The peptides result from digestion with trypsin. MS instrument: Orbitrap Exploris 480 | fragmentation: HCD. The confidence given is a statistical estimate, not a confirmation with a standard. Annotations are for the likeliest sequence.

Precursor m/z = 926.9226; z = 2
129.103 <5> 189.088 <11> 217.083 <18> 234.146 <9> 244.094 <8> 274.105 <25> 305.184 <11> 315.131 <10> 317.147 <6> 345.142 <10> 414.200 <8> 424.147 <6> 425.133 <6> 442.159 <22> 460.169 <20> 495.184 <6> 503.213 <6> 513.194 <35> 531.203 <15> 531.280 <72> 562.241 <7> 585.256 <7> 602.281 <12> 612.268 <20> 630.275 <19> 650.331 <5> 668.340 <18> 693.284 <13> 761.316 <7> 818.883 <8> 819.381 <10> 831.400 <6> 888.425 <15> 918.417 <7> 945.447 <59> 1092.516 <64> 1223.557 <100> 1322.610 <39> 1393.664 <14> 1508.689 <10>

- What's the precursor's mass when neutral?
  1851.831 Da [(m/z − 1.00728) × 2].

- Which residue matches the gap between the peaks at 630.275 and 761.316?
  Gap of 131.041 observed, consistent with residue mass 131.040 for methionine (M).

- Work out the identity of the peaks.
  129.103 y1-H2O, 189.088 a2, 217.083 b2, 234.146 y2, 244.094 GAD internal, 274.105 b3, 305.184 y3, 315.131 GADA internal, 317.147 a4, 345.142 b4, 442.159 b5-H2O, 460.169 b5, 503.213 a6, 513.194 b6-H2O, 531.203 b6, 531.280 y5, 602.281 a7, 630.275 b7, 650.331 y6-H2O, 668.340 y6, 761.316 b8, 818.883 y16(2+), 819.381 y16(2+)+i, 831.400 y7, 888.425 y8, 945.447 y9, 1092.516 y10, 1223.557 y11, 1393.664 y13, 1508.689 y14

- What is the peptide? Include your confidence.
  1) SEGADAVMFGGYHPEASK - secure

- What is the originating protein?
  High-affinity branched chain amino acid ABC transporter, periplasmic branched chain amino acid-binding protein (DVU_0547, Q72EN0, Nitratidesulfovibrio vulgaris), residues 218 to 235.

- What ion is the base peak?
  The peak at m/z 1223.557 is y11: the last 11 residues (MFGGYHPEASK), charge 1+.

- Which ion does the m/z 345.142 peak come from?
  The ion b4 accounts for m/z 345.142: the first 4 residues (SEGA), charge 1+.